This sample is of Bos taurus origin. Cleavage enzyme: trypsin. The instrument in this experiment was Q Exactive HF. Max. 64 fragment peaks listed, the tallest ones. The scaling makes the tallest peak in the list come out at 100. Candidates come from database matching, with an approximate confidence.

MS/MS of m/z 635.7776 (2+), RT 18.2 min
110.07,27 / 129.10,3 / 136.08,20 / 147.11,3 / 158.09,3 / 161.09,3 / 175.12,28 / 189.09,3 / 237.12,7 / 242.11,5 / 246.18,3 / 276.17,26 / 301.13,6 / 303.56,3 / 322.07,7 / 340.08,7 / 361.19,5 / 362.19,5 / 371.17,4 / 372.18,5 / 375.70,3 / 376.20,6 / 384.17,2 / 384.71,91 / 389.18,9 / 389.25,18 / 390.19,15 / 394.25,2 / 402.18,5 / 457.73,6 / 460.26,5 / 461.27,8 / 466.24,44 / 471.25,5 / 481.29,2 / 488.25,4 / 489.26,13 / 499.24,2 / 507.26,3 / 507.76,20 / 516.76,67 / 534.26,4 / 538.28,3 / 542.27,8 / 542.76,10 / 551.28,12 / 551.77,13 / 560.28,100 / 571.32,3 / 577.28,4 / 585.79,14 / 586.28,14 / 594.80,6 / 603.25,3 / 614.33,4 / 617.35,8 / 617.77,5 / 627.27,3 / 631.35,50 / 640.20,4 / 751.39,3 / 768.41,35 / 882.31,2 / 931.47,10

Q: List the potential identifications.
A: C[Trioxidation]STYHNQLTR, probability 90%

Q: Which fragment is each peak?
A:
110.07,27 Imm-H / 129.10,3 unassigned / 136.08,20 Imm-Y / 147.11,3 unassigned / 158.09,3 y(1)-NH3 / 161.09,3 internal ST-CO / 175.12,28 y(1) / 189.09,3 internal ST / 237.12,7 unassigned / 242.11,5 unassigned / 246.18,3 unassigned / 276.17,26 y(2) / 301.13,6 internal YH / 303.56,3 unassigned / 322.07,7 b(3)-H2O / 340.08,7 b(3) / 361.19,5 unassigned / 362.19,5 unassigned / 371.17,4 unassigned / 372.18,5 unassigned / 375.70,3 y(6)-H2O^2 / 376.20,6 y(6)-NH3^2 / 384.17,2 unassigned / 384.71,91 y(6)^2 / 389.18,9 unassigned / 389.25,18 y(3) / 390.19,15 unassigned / 394.25,2 unassigned / 402.18,5 internal TYH / 457.73,6 y(7)-NH3^2 / 460.26,5 unassigned / 461.27,8 unassigned / 466.24,44 y(7)^2 / 471.25,5 unassigned / 481.29,2 unassigned / 488.25,4 unassigned / 489.26,13 unassigned / 499.24,2 unassigned / 507.26,3 unassigned / 507.76,20 y(8)-H2O^2 / 516.76,67 y(8)^2 / 534.26,4 unassigned / 538.28,3 unassigned / 542.27,8 unassigned / 542.76,10 unassigned / 551.28,12 y(9)-H2O^2 / 551.77,13 y(9)-NH3^2 / 560.28,100 y(9)^2 / 571.32,3 unassigned / 577.28,4 unassigned / 585.79,14 unassigned / 586.28,14 unassigned / 594.80,6 unassigned / 603.25,3 unassigned / 614.33,4 y(5)-NH3 / 617.35,8 unassigned / 617.77,5 unassigned / 627.27,3 unassigned / 631.35,50 y(5) / 640.20,4 b(5) / 751.39,3 y(6)-NH3 / 768.41,35 y(6) / 882.31,2 unassigned / 931.47,10 y(7)